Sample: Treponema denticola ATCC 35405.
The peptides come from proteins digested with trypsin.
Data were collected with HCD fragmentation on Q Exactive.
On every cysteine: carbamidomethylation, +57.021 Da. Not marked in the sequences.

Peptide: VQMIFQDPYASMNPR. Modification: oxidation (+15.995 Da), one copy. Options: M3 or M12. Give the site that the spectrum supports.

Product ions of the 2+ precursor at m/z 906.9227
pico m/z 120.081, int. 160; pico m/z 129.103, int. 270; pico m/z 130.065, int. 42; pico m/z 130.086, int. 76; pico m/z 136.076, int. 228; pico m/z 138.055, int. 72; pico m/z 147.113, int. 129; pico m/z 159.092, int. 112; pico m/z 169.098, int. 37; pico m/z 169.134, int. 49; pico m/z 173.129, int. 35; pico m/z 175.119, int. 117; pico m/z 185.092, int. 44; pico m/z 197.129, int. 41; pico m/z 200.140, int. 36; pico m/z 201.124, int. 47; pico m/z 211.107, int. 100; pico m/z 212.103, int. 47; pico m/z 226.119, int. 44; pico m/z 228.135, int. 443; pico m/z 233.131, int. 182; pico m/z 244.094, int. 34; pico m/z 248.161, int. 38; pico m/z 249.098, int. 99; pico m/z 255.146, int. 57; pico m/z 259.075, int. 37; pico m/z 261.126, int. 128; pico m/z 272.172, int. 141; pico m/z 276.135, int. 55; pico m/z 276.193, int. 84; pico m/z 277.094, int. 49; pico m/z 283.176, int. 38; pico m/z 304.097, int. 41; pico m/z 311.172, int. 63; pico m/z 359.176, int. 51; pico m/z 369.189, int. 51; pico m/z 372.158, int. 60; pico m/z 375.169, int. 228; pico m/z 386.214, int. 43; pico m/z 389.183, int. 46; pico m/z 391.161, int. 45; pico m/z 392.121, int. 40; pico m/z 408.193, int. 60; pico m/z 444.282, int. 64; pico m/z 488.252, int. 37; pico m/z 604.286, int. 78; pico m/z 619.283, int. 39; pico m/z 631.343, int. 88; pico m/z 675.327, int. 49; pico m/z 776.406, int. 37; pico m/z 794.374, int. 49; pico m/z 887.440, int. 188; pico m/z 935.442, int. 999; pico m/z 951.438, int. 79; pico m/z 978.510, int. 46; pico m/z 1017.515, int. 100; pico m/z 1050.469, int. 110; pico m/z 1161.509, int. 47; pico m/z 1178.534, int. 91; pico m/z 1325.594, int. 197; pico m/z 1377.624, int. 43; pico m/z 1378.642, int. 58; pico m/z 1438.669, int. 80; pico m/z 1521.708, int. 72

Supporting ion data: b3 at 375.169, y8 at 935.442 and y11 at 1325.594. Fit: M3, not M12. VQM(+15.99)IFQDPYASMNPR, with M3 as the site.

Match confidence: very high
Marked peaks:
m/z 935.442: y8
m/z 228.135: b2
m/z 136.076: Y immonium
m/z 375.169: b3
m/z 1325.594: y11
m/z 233.131: internal M(+15.99)I-CO
m/z 120.081: F immonium
m/z 272.172: y2
m/z 261.126: internal M(+15.99)I
m/z 175.119: y1
m/z 1050.469: y9
m/z 211.107: b2-NH3
m/z 1178.534: y10
m/z 1438.669: y12
m/z 604.286: y5
m/z 1521.708: y13-CH4SO
m/z 311.172: b3-CH4SO
m/z 408.193: internal M(+15.99)IF
m/z 255.146: y2-NH3
m/z 276.135: internal FQ
m/z 369.189: y3-NH3
m/z 675.327: y6
m/z 212.103: internal NP
m/z 1161.509: y10-NH3
m/z 389.183: internal QM(+15.99)I
m/z 391.161: internal FQD
m/z 386.214: y3
m/z 488.252: b4
m/z 200.140: a2
m/z 244.094: internal QD